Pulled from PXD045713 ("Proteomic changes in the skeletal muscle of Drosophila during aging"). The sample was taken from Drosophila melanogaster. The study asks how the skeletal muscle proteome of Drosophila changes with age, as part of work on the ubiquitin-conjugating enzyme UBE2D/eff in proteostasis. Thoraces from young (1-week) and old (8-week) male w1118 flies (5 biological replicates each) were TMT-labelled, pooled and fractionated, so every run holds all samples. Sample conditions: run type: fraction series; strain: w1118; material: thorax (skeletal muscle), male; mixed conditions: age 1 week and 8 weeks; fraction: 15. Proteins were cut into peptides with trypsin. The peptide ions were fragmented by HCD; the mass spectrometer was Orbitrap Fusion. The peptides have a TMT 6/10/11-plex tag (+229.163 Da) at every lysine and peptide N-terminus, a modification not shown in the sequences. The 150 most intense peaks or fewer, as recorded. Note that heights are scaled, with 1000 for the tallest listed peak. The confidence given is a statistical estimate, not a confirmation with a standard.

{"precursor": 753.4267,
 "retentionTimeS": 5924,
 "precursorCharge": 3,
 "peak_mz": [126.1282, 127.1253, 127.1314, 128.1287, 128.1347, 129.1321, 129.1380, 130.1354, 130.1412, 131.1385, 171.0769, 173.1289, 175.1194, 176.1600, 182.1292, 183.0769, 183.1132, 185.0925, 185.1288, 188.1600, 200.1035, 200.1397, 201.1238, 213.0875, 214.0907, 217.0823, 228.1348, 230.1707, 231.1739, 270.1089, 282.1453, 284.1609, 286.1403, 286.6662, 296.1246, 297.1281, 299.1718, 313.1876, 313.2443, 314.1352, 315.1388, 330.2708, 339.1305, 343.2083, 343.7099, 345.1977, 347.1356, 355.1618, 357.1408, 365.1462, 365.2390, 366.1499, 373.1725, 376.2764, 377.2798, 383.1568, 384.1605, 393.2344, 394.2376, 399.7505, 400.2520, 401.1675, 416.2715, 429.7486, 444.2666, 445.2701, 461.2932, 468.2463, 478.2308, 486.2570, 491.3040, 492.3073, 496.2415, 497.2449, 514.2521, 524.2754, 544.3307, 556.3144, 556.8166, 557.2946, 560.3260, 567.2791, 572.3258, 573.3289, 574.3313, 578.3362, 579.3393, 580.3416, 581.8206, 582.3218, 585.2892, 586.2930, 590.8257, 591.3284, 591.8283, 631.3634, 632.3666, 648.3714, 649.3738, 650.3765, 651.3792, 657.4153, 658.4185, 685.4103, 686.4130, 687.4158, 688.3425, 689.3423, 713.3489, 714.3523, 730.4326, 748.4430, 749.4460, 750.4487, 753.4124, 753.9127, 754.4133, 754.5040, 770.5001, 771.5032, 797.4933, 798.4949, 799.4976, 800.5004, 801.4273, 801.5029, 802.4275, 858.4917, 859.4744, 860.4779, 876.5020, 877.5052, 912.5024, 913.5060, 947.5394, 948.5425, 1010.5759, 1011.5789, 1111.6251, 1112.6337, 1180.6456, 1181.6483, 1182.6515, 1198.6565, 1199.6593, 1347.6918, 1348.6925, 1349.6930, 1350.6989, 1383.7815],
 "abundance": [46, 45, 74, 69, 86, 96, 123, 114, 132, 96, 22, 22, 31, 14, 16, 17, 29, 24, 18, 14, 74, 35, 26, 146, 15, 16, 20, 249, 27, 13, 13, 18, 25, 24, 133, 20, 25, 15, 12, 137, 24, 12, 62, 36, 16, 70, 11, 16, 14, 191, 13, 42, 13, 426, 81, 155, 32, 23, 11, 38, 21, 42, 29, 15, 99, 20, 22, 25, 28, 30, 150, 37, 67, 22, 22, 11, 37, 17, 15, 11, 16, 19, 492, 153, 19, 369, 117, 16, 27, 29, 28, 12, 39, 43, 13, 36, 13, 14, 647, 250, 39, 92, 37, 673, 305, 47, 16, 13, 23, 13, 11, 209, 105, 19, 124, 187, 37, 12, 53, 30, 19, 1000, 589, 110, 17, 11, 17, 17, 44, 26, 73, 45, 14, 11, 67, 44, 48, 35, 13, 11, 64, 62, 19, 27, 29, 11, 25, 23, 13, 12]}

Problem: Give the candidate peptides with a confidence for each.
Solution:
1. DVQILPDTSLAQVASDK, 99%

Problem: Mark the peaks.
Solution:
reporter ion	126.1282
reporter ion	127.1253
reporter ion	127.1314
reporter ion	128.1287
reporter ion	128.1347
reporter ion	129.1321
reporter ion	129.1380
reporter ion	130.1354
reporter ion	130.1412
reporter ion	131.1385
int. SL-CO	173.1289
int. SL-H2O	183.1132
int. PD-CO	185.0925
int. LA	185.1288
int. AQ	200.1035
int. VQ-CO	200.1397
int. SL	201.1238
int. PD	213.0875
int. PD 13C	214.0907
int. DT	217.0823
int. VQ	228.1348
whole tag	230.1707
whole tag 13C	231.1739
int. PDT-H2O	296.1246
int. PDT-H2O 13C	297.1281
int. AQV	299.1718
int. LAQ	313.1876
int. PDT	314.1352
int. PDT 13C	315.1388
b1+	345.1977
int. VASD	373.1725
y1+	376.2764
y1+ 13C	377.2798
int. PDTS	401.1675
a2+	416.2715
y6-H2O++	429.7486
b2+	444.2666
b2+ 13C	445.2701
y2+	491.3040
y2+ 13C	492.3073
int. PDTSL	514.2521
a3+	544.3307
y3-H2O+	560.3260
b3+	572.3258
b3+ 13C	573.3289
b3+ 13C2	574.3313
y3+	578.3362
y3+ 13C	579.3393
y3+ 13C2	580.3416
int. PDTSLA	585.2892
int. PDTSLA 13C	586.2930
y4-H2O+	631.3634
y4-H2O+ 13C	632.3666
y4+	649.3738
y4+ 13C	650.3765
y4+ 13C2	651.3792
a4+	657.4153
a4+ 13C	658.4185
b4+	685.4103
b4+ 13C	686.4130
b4+ 13C2	687.4158
y5-H2O+	730.4326
y5+	748.4430
y5+ 13C	749.4460
y5+ 13C2	750.4487
a5+	770.5001
a5+ 13C	771.5032
b5+	798.4949
b5+ 13C	799.4976
b5+ 13C2	800.5004
b5+ 13C3	801.5029
y6-H2O+	858.4917
y6-NH3+	859.4744
y6-NH3+ 13C	860.4779
y6+	876.5020
y6+ 13C	877.5052
y7+	947.5394
y7+ 13C	948.5425
b7+	1010.5759
b7+ 13C	1011.5789
b8+	1111.6251
b8+ 13C	1112.6337
b9-H2O+	1180.6456
b9-H2O+ 13C	1181.6483
b9-H2O+ 13C2	1182.6515
b9+	1198.6565
b9+ 13C	1199.6593

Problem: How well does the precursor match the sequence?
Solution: From the calculated m/z, 753.4263, an error of +0.5 ppm follows.